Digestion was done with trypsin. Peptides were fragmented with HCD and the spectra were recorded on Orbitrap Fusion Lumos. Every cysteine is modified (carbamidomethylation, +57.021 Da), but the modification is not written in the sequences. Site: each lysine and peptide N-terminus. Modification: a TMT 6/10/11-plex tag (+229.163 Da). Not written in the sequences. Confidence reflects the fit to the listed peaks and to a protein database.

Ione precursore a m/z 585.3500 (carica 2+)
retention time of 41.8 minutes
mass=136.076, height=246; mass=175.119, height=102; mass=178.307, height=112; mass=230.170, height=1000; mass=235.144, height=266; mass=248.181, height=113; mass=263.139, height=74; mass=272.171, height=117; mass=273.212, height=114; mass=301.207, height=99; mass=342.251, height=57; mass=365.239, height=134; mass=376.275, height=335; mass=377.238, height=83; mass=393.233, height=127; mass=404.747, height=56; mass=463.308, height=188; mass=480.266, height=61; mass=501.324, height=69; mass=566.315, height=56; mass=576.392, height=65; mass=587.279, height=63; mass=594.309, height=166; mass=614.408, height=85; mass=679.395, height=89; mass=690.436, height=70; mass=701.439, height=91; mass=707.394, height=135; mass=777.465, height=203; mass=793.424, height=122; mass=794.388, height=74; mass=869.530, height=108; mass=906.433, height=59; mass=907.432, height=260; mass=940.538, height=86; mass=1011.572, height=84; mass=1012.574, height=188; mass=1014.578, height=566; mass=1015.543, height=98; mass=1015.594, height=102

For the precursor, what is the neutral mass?
By the relation M = (m/z − 1.00728) × 2, M is 1168.685 Da.

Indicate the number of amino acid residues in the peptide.
7 residues in total.

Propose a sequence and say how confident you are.
YSLGGSK, probability 90%

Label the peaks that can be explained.
136.076: Imm-Y, 230.170: cleaved tag, 365.239: a1, 376.275: y1, 393.233: b1, 463.308: y2, 480.266: b2, 679.395: a5, 690.436: y5, 707.394: b5, 777.465: y6

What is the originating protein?
Keratin, type II cytoskeletal 2 oral (Krt76, Q3UV17), residues 59 to 65; number of other genes with the same peptide: 1.